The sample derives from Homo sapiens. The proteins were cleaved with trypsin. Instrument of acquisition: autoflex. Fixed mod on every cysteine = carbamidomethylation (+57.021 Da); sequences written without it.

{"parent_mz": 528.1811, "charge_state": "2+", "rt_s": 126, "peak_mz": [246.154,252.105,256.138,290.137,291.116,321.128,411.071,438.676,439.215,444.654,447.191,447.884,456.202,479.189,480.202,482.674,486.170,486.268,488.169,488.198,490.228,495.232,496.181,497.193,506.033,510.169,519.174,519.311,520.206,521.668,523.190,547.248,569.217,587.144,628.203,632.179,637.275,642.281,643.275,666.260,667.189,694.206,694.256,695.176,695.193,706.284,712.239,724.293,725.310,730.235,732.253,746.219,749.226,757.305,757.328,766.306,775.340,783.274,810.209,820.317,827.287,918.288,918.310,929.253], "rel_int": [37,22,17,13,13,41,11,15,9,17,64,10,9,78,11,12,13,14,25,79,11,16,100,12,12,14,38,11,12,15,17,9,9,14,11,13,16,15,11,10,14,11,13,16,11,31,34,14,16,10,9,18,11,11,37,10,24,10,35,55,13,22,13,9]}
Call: HNS[Phospho]M[Oxidation]EDAR (confident, 99%)
Modified residues: phosphorylation on S3 and oxidation on M4 | Chemical formula: C36H59N14O19PS | Error: -5.9 ppm | Protein: Intraflagellar transport protein 140 homolog (IFT140, Q96RY7) | Position in protein: 1441-1448 | Taxon: Homo sapiens | Neutral mass: 1054.348 Da | Order not shown by the fragments: S3-M4, A7-R8
Matched peaks: 246.154 -> y2 +AR; 490.228 -> y4 +ED; 918.310 -> y7 +NS[Phospho]M[Oxidation]; 252.105 -> b2 +HN; 695.193 -> b5 +S[Phospho]M[Oxidation]E; 810.209 -> b6 +D; 706.284 -> y6-H3PO4; 820.317 -> y7-H3PO4; 321.128 -> b3-H3PO4; 712.239 -> b6-H3PO4; 746.219 -> b6-CH4SO; 783.274 -> b7-H3PO4; 667.189 -> a5; 479.189 -> parent-H3PO4++; 519.174 -> parent-H2O++